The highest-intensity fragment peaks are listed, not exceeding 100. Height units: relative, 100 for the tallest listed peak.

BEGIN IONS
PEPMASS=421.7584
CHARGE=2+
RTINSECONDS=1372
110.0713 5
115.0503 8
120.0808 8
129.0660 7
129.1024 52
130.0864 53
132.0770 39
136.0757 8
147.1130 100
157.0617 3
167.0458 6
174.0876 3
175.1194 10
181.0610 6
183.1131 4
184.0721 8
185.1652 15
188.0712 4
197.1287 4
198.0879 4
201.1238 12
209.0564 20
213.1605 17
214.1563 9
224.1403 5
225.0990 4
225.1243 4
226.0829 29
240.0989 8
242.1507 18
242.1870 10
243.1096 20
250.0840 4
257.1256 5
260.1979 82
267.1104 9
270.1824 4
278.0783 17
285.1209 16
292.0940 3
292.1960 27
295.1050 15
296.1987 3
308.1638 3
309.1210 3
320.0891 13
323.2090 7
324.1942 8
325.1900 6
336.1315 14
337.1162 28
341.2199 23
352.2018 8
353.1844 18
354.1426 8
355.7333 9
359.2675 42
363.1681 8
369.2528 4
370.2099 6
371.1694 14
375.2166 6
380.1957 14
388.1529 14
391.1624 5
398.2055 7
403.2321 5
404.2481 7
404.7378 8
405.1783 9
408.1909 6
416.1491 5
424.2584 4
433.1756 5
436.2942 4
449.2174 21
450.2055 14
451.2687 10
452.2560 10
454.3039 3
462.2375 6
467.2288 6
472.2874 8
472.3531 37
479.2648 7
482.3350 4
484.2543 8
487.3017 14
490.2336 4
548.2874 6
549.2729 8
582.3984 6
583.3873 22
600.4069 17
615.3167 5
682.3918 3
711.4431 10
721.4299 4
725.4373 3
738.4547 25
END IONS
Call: NQQLVIK, probability 0.99
Calculated monoisotopic mass: 841.5022 Da
Error: +0.1 ppm
From protein: Coatomer subunit alpha (alphaCOP, O77285)
Protein positions: 432-438
Organism: Drosophila melanogaster
Residues whose order the peaks leave open: N1-Q2
Fragment matches: 129.1024 is y1-H2O | 130.0864 is y1-NH3 | 147.1130 is y1 | 225.0990 is b2-H2O | 226.0829 is b2-NH3 | 242.1870 is y2-H2O | 243.1096 is b2 | 260.1979 is y2 | 292.1960 is y5-NH3²⁺ | 341.2199 is int QLV | 354.1426 is b3-NH3 | 359.2675 is y3 | 370.2099 is int QQL | 371.1694 is b3 | 454.3039 is int QLVI | 467.2288 is b4-NH3 | 472.3531 is y4 | 484.2543 is b4 | 583.3873 is y5-NH3 | 600.4069 is y5 | 711.4431 is y6-NH3

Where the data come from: Sample source (organism): Drosophila melanogaster. Sample details: strain: Schneider 2 (S2) cells; material: cultured cells; medium: Sf-900II serum-free medium. The protein sample was treated with trypsin for digestion.